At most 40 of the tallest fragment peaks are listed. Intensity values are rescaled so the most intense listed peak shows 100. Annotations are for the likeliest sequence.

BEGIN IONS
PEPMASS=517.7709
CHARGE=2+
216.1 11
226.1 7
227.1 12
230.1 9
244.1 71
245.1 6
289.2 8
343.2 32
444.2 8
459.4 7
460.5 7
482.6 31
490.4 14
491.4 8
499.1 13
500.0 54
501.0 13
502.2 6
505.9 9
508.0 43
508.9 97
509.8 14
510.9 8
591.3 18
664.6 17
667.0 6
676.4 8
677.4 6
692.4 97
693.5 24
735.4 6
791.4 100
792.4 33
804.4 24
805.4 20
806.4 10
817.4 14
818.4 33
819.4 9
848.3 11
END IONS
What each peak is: [(490.4, "y4"), (591.3, "y5"), (692.4, "y6"), (791.4, "y7"), (460.5, "y8²⁺"), (244.1, "b2"), (343.2, "b3"), (444.2, "b4"), (226.1, "b2-H2O"), (227.1, "b2-NH3"), (216.1, "a2"), (508.9, "precursor-H2O²⁺"), (693.5, "y6 isotope"), (792.4, "y7 isotope")]
Candidate sequences:
1) DQVTTTELK: 0.99
Chemical formula: C43H75N11O18
Monoisotopic mass: 1033.5292 Da
Explained intensity: 57%
Bond coverage: 5 of 8
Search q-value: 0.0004
Observed mass: 1033.527 Da

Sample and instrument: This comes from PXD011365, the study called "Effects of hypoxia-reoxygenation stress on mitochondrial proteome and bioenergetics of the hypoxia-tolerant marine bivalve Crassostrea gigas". The biological material was derived from Magallana gigas. The sample: material: gill mitochondria; extract: phosphoprotein-enriched mitochondrial proteins. The protein sample was treated with trypsin for digestion. The fragment scans are low resolution (about ±0.5 m/z).